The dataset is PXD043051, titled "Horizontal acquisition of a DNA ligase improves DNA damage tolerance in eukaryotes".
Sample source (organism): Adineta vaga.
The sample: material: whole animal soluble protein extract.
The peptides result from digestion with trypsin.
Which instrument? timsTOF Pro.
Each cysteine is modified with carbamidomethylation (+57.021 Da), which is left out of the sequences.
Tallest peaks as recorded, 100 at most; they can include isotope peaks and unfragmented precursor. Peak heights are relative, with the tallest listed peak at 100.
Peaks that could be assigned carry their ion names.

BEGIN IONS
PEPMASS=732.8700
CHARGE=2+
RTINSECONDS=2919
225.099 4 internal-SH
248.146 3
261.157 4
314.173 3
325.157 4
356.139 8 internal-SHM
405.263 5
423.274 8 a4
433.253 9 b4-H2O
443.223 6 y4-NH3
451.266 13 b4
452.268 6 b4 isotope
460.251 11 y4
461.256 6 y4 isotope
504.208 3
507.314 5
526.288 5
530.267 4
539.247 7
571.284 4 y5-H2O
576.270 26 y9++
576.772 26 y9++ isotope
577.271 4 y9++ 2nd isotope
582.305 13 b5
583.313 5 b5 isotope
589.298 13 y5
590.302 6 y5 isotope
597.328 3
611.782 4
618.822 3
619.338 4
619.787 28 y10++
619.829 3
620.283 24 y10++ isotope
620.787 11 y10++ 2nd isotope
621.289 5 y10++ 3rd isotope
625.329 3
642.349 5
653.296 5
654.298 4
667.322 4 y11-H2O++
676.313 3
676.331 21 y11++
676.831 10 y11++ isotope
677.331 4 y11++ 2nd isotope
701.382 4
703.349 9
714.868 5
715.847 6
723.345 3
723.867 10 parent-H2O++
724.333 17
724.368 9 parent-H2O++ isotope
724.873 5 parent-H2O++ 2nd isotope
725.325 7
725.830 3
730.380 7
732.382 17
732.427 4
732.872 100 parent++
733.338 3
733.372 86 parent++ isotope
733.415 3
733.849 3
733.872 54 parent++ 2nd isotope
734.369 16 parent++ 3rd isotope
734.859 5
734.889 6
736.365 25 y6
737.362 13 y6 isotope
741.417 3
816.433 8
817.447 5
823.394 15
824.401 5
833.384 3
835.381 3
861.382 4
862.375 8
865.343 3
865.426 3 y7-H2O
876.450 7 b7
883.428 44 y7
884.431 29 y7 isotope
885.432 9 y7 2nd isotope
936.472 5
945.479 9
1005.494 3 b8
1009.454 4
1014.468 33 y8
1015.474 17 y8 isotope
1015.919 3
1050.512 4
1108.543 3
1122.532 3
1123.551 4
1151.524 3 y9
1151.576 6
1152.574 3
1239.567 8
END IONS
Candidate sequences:
- ILSHMFFEPSTR (0.99)
Modified residues: none; Explained intensity: 72%